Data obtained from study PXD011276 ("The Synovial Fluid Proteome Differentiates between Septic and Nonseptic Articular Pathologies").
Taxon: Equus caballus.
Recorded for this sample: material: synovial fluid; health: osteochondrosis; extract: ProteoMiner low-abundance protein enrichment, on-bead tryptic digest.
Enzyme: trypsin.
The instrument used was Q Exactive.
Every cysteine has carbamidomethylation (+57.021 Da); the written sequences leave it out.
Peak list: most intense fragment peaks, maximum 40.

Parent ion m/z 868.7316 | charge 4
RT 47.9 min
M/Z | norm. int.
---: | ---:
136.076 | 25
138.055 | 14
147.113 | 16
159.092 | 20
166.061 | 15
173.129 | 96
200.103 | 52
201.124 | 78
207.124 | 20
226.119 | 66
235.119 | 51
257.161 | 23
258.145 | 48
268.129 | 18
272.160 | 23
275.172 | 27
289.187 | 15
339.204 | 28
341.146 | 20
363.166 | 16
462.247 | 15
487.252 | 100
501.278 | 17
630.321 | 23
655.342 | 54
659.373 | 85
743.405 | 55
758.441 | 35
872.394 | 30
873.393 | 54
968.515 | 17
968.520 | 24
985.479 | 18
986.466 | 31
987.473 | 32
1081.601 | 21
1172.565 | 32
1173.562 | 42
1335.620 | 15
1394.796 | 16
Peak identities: 147.113 y1 | 275.172 y2 | 659.373 y6 | 758.441 y7 | 501.278 b4 | 630.321 b5 | 743.405 b6 | 968.515 b8 | 1081.601 b9 | 1394.796 b12 | 257.161 y2-H2O | 258.145 y2-NH3 | 339.204 LPQ internal | 462.247 HPNL internal
Suggested sequence: RKTDELPQLVTLPHPNLHGPEILDVPSTVQK [strong]
Modifications: none | Elemental formula: C155H255N43O47 | Explained intensity: 31% | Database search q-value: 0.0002 | From protein: Fibronectin (FN1, Q28377) | Precursor neutral mass: 3470.897 Da | Order taken from the database: R1-D4, P7-Q8, V10-L12, P13-D24, P26-V29